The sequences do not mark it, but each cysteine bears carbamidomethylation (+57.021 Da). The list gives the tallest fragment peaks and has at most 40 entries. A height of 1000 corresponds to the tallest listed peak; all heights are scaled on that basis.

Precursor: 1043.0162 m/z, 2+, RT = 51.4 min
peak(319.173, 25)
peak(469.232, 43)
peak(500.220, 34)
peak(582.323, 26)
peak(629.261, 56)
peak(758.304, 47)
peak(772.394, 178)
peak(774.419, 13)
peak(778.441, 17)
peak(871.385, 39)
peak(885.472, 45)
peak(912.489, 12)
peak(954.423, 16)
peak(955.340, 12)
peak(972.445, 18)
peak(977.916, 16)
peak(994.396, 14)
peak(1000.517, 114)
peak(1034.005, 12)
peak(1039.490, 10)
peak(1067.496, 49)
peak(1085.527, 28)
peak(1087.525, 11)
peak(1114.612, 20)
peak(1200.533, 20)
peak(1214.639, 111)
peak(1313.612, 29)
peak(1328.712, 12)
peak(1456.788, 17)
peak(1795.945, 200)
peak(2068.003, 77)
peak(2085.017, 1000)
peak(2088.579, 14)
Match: CEPIEELTIDLPENLSGR
P(correct): 99%
Modified residues: only the fixed ones
Molecular formula: C88H145N23O33S
Monoisotopic mass: 2084.0096 Da
Precursor error: +4.0 ppm
Explained intensity: 89%
Source protein: Large ribosomal subunit assembly factor BipA (bipA, A0A1M5JGF5)
Position in protein: 395-412
Organism: Flavobacterium johnsoniae
Peak labels: [(2085.017, "prec"), (1795.945, "y16"), (772.394, "y7"), (1000.517, "y9"), (1214.639, "y11"), (629.261, "b5"), (1067.496, "b9-H2O"), (758.304, "b6"), (885.472, "y8"), (469.232, "EPIE internal"), (871.385, "b7"), (500.220, "b4"), (1313.612, "b11"), (1085.527, "b9"), (319.173, "y3"), (1200.533, "b10"), (972.445, "b8"), (1456.788, "y13"), (954.423, "b8-H2O"), (1034.005, "prec-H2O^2")]

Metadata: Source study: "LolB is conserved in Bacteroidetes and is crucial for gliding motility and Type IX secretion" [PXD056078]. Source organism: Flavobacterium johnsoniae. The proteins had been digested by trypsin. Measurements were performed with timsTOF Pro as the instrument.